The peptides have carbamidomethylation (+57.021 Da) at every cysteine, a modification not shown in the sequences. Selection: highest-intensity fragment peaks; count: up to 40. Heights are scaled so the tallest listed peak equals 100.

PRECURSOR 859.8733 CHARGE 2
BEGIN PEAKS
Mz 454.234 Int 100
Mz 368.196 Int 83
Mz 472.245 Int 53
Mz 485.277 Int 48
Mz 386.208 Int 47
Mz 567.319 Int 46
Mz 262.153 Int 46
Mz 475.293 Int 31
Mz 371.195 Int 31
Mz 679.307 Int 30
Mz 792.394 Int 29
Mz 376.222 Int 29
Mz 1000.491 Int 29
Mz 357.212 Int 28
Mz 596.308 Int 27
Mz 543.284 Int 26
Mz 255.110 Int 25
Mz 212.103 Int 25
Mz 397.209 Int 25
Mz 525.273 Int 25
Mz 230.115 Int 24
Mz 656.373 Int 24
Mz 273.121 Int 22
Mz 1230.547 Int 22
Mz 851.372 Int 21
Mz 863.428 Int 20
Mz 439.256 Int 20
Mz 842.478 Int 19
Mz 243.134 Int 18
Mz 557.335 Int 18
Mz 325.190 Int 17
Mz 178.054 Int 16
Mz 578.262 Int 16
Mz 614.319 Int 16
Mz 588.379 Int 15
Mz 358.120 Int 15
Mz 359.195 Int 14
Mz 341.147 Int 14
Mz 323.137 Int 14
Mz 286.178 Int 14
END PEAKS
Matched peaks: y2 +SR = 262.15 | y6 = 578.26 | y7 +T = 679.31 | y8 +I = 792.39 | y9 +A = 863.43 | y10 +H = 1000.49 | y12 +DD = 1230.55 | b3-H2O = 358.12 | parent-NH3²⁺ = 851.37
Leading candidate: CSQLDDHAITGGSDSR
How sure: 90%
PTMs: only the fixed ones
Calculated monoisotopic mass: 1717.7326 Da
Precursor mass error: -0.3 ppm
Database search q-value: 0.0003
Source protein: Transducin beta-like protein 3 (Tbl3, Q8C4J7)
Peptide ends: one end was not made by the enzyme
Stretches of unproven order: C1-L4, G11-D14, S15-R16

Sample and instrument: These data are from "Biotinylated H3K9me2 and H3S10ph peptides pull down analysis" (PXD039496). This one is from Mus musculus. The sample: strain: EGFP-SSC cell line; material: spermatogonial stem cell lysate; treatment: H3K9me2 peptide bait; time: 48 h differentiation co-culture; extract: biotin-streptavidin peptide pull-down, on-bead digest. The peptides result from digestion with trypsin. Source instrument: Orbitrap Fusion Lumos. The software merged each recognised isotope cluster into one peak at charge 1.